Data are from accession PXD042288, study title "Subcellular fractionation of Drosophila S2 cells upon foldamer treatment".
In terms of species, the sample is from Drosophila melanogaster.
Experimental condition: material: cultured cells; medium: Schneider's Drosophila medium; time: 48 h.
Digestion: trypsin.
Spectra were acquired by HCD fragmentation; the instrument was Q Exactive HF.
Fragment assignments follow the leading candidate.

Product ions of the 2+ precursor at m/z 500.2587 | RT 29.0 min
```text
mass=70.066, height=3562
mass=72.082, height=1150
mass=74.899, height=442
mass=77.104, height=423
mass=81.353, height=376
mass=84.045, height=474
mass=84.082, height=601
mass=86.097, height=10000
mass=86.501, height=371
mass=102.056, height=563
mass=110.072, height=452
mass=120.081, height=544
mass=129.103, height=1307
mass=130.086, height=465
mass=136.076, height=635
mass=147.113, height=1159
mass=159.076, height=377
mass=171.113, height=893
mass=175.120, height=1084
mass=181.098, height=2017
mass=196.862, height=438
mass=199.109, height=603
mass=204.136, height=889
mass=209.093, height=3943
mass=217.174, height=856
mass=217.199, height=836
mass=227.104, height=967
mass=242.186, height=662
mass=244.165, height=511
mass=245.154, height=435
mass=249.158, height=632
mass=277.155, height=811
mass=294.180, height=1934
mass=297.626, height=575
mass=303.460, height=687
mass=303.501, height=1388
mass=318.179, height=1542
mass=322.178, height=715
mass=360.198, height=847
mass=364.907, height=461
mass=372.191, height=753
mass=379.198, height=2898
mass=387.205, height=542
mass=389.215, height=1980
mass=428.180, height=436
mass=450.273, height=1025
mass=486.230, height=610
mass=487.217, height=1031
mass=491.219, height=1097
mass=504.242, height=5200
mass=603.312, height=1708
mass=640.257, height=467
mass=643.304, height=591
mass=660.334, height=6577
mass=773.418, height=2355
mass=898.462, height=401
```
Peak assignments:
imm(L/I): 86.097
y7: 660.334
y5: 504.242
b2-18: 209.093
imm(P): 70.066
b4-18: 379.198
y8: 773.418
y4: 389.215
y6: 603.312
y3: 318.179
y1-18: 129.103
y1: 147.113
imm(V): 72.082
y5-17: 487.217
b2: 227.104
internal LG: 171.113
y2: 204.136
y4-17: 372.191
b3-18: 322.178
y5-18: 486.230
a2: 199.109
imm(K-17): 84.082
y7-17: 643.304
a1: 102.056
imm(E-18): 84.045
y1-17: 130.086
Likeliest peptide: EPLGVDANGK - 0.99
Modifications: none; Calculated monoisotopic mass: 998.5033 Da; Mass error: -0.4 ppm; Matched intensity: 71%; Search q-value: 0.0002